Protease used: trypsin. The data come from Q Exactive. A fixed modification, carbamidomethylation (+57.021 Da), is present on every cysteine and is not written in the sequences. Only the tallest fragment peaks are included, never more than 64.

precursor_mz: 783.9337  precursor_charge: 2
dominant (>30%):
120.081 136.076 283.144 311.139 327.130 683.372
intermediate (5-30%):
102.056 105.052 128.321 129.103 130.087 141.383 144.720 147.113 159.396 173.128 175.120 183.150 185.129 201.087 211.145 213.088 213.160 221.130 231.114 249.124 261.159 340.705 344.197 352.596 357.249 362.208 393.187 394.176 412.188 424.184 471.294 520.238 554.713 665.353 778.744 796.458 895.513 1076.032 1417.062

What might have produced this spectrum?
YFTFIVIPDNPIK
ID confidence: 99%

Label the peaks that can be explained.
* 120.081 = imm F
* 129.103 = y1-H2O+
* 130.087 = y1-NH3+
* 136.076 = imm Y
* 147.113 = y1+
* 183.150 = internal IP-CO
* 211.145 = internal IP
* 213.088 = internal PD
* 213.160 = internal IV
* 221.130 = internal FT-CO
* 231.114 = internal FT-H2O
* 249.124 = internal FT
* 261.159 = internal FI
* 283.144 = a2+
* 311.139 = b2+
* 327.130 = internal PDN
* 344.197 = internal TFI-H2O
* 357.249 = y3+
* 362.208 = internal TFI
* 394.176 = b3-H2O+
* 412.188 = b3+
* 424.184 = internal PDNP
* 471.294 = y4+
* 683.372 = y6+
* 796.458 = y7+

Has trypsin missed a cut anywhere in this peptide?
Zero missed sites.